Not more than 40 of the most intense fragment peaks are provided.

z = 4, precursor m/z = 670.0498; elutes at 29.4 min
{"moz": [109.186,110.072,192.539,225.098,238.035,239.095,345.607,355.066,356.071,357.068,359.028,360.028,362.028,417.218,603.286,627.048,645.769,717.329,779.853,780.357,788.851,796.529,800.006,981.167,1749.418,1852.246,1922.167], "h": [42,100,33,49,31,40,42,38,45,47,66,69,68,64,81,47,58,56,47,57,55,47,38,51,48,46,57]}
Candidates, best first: {"HSENDSVPSQHATVSPGTENGEQNR": 0.60}
Ions assigned:
110.072: Imm-H
225.098: b2+
417.218: y3+
603.286: y5+
717.329: y6+
779.853: b15-H2O++
780.357: b15-H2O++ 13C
788.851: b15++

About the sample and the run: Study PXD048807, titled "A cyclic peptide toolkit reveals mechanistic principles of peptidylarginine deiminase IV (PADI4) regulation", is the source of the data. Sample from Mus musculus. Sample details: strain: E14 mouse embryonic stem cells; material: cell lysate; genotype: stable expression of human PADI4; extract: cyclic peptide pull-down. Protease for the digest: trypsin. The instrument in this experiment was Q Exactive; ions were fragmented by HCD.